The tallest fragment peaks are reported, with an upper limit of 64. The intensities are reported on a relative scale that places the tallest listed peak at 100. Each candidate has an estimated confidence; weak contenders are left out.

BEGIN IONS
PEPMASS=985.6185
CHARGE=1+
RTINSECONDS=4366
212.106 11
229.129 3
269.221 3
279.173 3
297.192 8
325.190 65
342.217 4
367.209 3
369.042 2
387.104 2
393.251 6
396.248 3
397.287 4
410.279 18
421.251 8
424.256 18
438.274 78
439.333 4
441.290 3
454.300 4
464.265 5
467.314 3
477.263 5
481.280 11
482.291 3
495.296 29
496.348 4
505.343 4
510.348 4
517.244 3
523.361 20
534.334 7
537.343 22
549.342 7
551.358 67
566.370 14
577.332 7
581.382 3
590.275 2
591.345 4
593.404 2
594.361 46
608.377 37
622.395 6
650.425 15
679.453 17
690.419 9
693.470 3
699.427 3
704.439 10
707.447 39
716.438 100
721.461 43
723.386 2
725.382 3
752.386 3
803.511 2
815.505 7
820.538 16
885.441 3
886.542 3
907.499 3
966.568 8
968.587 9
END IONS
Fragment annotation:
* 279.173 = y2
* 325.190 = internal PNI
* 424.256 = internal VPNI
* 438.274 = internal PNIL
* 454.300 = internal NILL
* 481.280 = b5
* 482.291 = b5+i
* 505.343 = y4
* 551.358 = internal PNILL
* 566.370 = a6
* 577.332 = b6-NH3
* 594.361 = b6
* 679.453 = a7
* 690.419 = b7-NH3
* 707.447 = b7
* 716.438 = y6
* 803.511 = b8-NH3
* 815.505 = y7
* 820.538 = b8
* 886.542 = y8
* 968.587 = parent-NH3
Putative peptide: VAVPNILLF (99%)
Molecular formula: C49H80N10O11 | Mass error: +10.6 ppm | Matched intensity: 61% | Backbone bonds with an ion: 7 of 8 | From protein: Thioredoxin domain-containing protein 15 (TXNDC15, Q96J42)

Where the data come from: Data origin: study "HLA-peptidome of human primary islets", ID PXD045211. The biological source of the sample is Homo sapiens. The sample: material: pancreatic islets; clinical group: non-diabetic donor; treatment: none (untreated); extract: HLA class I-bound peptides (W6/32 immunoprecipitation). These are peptides measured without any protease digest. Spectra from timsTOF SCP.